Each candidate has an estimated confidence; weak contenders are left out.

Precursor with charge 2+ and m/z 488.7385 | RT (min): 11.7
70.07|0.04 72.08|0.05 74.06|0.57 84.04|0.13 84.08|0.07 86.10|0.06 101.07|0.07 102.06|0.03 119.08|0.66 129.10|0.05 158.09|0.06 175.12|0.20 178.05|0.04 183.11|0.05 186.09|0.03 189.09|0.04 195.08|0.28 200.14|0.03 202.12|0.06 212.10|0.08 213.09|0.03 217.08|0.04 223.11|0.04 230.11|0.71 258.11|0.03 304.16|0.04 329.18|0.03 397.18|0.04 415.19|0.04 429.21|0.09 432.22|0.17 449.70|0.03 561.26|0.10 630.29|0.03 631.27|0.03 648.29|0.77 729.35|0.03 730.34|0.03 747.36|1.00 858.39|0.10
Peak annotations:
72.08 → imm. V
74.06 → a1
84.04 → imm. E-H2O
101.07 → imm. Q
102.06 → imm. E
158.09 → y1-NH3
175.12 → y1
189.09 → int(SE-CO)
202.12 → a2
212.10 → b2-H2O
213.09 → b2-NH3
217.08 → int(SE)
230.11 → b2
258.11 → int(EQ)
304.16 → y2
329.18 → b3
415.19 → y3-NH3
429.21 → y7-H2O^2
432.22 → y3
561.26 → y4
630.29 → y5-H2O
631.27 → y5-NH3
648.29 → y5
729.35 → y6-H2O
730.34 → y6-NH3
747.36 → y6
858.39 → y7-NH3
Ranking:
- TQVSEQER (99%)
Elemental formula: C38H65N13O17
Calculated monoisotopic mass: 975.4621 Da
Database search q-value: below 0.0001
Observed mass: 975.462 Da

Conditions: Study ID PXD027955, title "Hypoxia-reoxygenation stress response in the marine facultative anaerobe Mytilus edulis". In terms of species, the sample is from Mytilus edulis. The sample: material: digestive gland mitochondria; extract: phosphoprotein enrichment; treatment: hypoxia-reoxygenation (10 min anoxia, 15 min reoxygenation). Protein cleavage by trypsin. The instrument used was Q Exactive.